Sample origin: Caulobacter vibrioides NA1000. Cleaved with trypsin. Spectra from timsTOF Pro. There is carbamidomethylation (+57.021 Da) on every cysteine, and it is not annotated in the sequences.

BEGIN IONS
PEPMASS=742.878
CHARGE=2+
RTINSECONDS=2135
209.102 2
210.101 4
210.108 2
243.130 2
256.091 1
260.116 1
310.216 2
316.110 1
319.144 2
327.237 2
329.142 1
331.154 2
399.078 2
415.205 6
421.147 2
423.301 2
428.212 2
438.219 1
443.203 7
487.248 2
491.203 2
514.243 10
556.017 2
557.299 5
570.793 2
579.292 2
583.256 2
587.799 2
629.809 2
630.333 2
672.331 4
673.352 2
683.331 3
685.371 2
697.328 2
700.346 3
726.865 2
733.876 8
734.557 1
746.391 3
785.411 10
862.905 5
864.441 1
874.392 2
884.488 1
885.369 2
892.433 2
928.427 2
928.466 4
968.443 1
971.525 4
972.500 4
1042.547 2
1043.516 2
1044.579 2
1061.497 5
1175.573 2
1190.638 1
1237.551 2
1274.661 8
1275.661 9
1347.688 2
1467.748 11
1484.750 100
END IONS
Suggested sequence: HASFASVLDGEVPR
P(correct): 99%
Other candidates: none
Modifications: none; Explained intensity: 59%; Cleavages seen: 8 of 13; Source protein: histidine kinase (CCNA_03436, A0A0H3CBK8); Protein positions: 225-238; Precursor neutral mass: 1483.741 Da; Stretches of unproven order: S3-F4, G10-R14
Annotation: 209.10 b2, 415.21 a4, 443.20 b4, 514.24 b5, 557.30 y5, 583.26 b6-H2O, 672.33 y6, 700.35 b7, 733.88 p-H2O++, 785.41 y7, 884.49 y8, 928.47 b9, 971.53 y9, 1042.55 y10, 1347.69 y13, 1484.75 p